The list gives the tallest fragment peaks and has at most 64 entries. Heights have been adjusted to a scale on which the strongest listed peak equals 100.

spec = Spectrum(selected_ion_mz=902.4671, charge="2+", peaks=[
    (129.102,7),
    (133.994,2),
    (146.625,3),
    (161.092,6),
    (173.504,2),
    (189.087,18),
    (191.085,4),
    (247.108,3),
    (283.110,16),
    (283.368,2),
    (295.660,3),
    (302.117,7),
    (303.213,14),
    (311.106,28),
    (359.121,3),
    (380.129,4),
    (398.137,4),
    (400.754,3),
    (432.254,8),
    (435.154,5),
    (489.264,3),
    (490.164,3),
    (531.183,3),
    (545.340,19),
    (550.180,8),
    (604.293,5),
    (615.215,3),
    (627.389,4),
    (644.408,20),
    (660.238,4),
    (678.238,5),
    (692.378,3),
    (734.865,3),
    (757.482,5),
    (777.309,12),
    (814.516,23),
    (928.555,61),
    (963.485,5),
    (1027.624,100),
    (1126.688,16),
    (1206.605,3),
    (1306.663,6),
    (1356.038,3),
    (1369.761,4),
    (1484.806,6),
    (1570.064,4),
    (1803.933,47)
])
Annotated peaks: {"129.10": "y1-18", "161.09": "a2", "189.09": "b2", "302.12": "b3-18", "303.21": "y2", "359.12": "int(DDQ)", "432.25": "y3", "435.15": "b4", "545.34": "y4", "550.18": "b5", "644.41": "y5", "678.24": "b6", "777.31": "b7", "814.52": "y7", "928.56": "y8", "1027.62": "y9", "1126.69": "y10", "1484.81": "y13", "1803.93": "precursor"}
Peptide call: TSMDDQVVNGIVLERK
Probability: 0.99
Precursor error: -0.0 ppm; Bond coverage: 12 of 15; Protein: Putative chaperonin Hsp60/Cpn60/TCP-1 (NVIE_014730, A0A060HGG3); Protein positions: 206-221; Observed mass: 1802.920 Da; Stretches of unproven order: T1-S2, G10-I11, R15-K16

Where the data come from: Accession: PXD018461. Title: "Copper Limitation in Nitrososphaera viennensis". This one is from Nitrososphaera viennensis EN76. Sample details: strain: EN76; material: cells; treatment: copper limitation (TETA chelator); time: 13 days; extract: TRIzol protein extract. Digestion of the proteins employed trypsin. Tandem mass spectra were obtained on Q Exactive Plus. Note that fragments of known charge are reported as if singly charged.